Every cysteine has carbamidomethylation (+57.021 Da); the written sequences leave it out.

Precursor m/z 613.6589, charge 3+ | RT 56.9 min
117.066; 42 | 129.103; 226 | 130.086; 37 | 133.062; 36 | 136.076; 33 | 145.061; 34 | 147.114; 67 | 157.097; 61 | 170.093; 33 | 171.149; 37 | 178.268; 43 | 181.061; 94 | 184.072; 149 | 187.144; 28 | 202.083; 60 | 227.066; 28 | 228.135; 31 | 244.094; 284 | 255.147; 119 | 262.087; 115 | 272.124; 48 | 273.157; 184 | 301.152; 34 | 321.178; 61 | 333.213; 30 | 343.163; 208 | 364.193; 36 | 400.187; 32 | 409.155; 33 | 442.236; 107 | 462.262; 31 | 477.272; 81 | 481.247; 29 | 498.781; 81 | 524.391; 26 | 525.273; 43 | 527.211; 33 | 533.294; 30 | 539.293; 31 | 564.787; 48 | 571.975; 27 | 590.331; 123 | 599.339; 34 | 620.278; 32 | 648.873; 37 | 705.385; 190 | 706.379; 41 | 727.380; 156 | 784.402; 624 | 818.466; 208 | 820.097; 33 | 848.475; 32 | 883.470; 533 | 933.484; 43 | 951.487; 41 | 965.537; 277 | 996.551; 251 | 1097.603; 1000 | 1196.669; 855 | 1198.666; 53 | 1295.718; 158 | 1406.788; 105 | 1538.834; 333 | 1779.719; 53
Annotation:
- 147.114: y(1)
- 333.213: y(3)
- 462.262: y(4)
- 533.294: y(5)
- 727.380: y(7)
- 364.193: y(7)++
- 784.402: y(8)
- 883.470: y(9)
- 442.236: y(9)++
- 996.551: y(10)
- 498.781: y(10)++
- 1097.603: y(11)
- 1196.669: y(12)
- 1295.718: y(13)
- 1538.834: y(15)
- 145.061: b(2)
- 202.083: b(3)
- 301.152: b(4)
- 129.103: y(1)-H2O
- 130.086: y(1)-NH3
- 590.331: y(12)-NH3++
- 1406.788: y(14)-NH3
- 184.072: b(3)-H2O
- 527.211: b(6)-NH3
- 117.066: a(2)
- 273.157: a(4)
- 157.097: GV internal
- 228.135: QV internal
- 244.094: DQ internal
- 272.124: GVD internal
- 343.163: VDQ internal
- 400.187: GVDQ internal
Candidate peptides:
1) GSGVDQVVTIVGHGAESVK - almost certain, 99%
Molecular formula: C78H131N23O28
Monoisotopic mass: 1837.9534 Da
Explained intensity: 75%
Backbone bonds with an ion: 14 of 18
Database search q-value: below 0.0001
Protein match: Bifunctional protein GlmU (glmU, Q99WA4)
Position in protein: 42-60
Protein's organism: Staphylococcus aureus
Precursor neutral mass: 1837.955 Da
Order not fixed by the main ion series: G1-S2, D5-Q6, H13-G14, S17-V18

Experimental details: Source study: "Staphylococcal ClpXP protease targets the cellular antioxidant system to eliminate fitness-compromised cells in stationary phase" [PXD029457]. The biological source of the sample is Staphylococcus aureus. Proteins were cut into peptides with trypsin. MS used: Orbitrap Fusion Lumos.